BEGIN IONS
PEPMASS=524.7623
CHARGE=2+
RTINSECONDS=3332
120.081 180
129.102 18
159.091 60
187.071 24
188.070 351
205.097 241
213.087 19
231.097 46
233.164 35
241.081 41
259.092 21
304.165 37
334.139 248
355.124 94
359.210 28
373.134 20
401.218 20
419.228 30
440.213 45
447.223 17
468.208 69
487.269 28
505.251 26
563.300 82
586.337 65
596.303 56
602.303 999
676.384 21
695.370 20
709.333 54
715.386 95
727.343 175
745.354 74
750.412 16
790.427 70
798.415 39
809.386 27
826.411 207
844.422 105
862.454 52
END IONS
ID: EENLKMVW [0.99]
Matched intensity: 38%
Cleavages seen: 5 of 7
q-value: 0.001
Precursor neutral mass: 1047.510 Da
Fragment ions:
- 159.09: Imm-W
- 205.10: y1
- 231.10: a2
- 241.08: b2-H2O
- 259.09: b2
- 304.17: y2
- 355.12: b3-H2O
- 359.21: internal KMV
- 373.13: b3
- 468.21: b4-H2O
- 487.27: internal NLKM
- 563.30: y4
- 596.30: b5-H2O
- 676.38: y5
- 727.34: b6-H2O
- 745.35: b6
- 790.43: y6
- 826.41: b7-H2O
- 844.42: b7

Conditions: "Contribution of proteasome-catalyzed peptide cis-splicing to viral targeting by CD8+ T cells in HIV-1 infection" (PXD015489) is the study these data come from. This sample is of Homo sapiens origin. Sample conditions: strain: C8166; material: T cell line cells; treatment: HIV-1 IIIB infection; extract: HLA class I-bound peptides (W6/32 immunoprecipitation). No protease was used to prepare these peptides. MS instrument: Orbitrap Fusion Lumos.